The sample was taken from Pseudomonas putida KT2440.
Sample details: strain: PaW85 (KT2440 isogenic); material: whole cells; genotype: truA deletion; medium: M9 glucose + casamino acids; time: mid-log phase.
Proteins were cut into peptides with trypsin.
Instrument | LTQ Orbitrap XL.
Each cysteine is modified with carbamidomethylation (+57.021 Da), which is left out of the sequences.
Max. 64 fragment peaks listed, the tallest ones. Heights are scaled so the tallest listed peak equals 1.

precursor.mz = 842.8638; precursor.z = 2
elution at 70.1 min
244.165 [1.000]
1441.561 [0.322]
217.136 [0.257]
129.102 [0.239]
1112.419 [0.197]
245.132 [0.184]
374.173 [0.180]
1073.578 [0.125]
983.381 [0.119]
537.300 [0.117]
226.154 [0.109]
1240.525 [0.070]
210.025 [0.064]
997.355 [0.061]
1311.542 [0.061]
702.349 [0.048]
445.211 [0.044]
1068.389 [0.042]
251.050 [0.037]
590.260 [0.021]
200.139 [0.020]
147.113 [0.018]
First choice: MLEAKEYDDACDPK (firm, 99%)
Error: +0.6 ppm
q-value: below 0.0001
From protein: Branched-chain amino acids ABC transporter-periplasmic leucine binding subunit (livK, Q88NR4)
Measured neutral mass: 1683.713 Da
Explained peaks: 129.102 is y1-H2O, 147.113 is y1, 200.139 is int AK, 217.136 is a2, 226.154 is y2-H2O, 244.165 is y2, 245.132 is b2, 374.173 is b3, 445.211 is b4, 590.260 is y5, 702.349 is b6, 983.381 is y8, 1112.419 is y9, 1240.525 is y10, 1311.542 is y11, 1441.561 is b12